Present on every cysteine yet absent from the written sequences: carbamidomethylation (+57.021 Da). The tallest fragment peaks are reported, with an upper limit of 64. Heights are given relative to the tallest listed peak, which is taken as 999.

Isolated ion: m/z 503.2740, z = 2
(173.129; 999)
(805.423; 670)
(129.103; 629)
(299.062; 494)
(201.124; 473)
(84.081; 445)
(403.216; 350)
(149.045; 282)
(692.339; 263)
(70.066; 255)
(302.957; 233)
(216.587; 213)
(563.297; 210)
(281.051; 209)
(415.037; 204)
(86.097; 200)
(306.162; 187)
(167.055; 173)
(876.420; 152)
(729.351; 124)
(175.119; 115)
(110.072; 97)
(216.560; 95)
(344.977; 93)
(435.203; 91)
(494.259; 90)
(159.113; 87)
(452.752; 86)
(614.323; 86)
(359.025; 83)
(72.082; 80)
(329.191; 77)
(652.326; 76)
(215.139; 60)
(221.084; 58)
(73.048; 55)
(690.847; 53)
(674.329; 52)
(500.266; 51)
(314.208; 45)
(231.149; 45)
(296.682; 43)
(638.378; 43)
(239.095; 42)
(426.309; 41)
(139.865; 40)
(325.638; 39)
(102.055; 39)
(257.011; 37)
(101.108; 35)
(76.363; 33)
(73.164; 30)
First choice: TVLEKEMR [very high]
PTMs: none
Precursor mass error: +1.0 ppm
Share of listed intensity explained: 50%
Cleavages seen: 7 of 7
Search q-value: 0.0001
Measured neutral mass: 1004.533 Da
Assigned peaks: {"immonium V": 72.082, "immonium K-NH3": 84.081, "immonium L/I": 86.097, "immonium K": 101.108, "immonium E": 102.055, "a2": 173.129, "y1": 175.119, "b2": 201.124, "y2": 306.162, "b3": 314.208, "y6(2+)": 403.216, "y3": 435.203, "y7(2+)": 452.752, "y4": 563.297, "y5-H2O": 674.329, "y5": 692.339, "y6": 805.423}
Likely also present: KFDGVEGPR, 2+, precursor 502.76. Ions: y3 329.191, y6 614.323, y7 729.351, y8 876.420

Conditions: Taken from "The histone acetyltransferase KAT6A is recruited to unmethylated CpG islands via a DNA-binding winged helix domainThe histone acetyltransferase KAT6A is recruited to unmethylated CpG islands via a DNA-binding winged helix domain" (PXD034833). Taxon: Homo sapiens. Recorded for this sample: strain: HEK293; material: cells; extract: FLAG immunoprecipitation. Enzyme: trypsin. The fragmentation method was HCD, and the measurements were made on Q Exactive HF.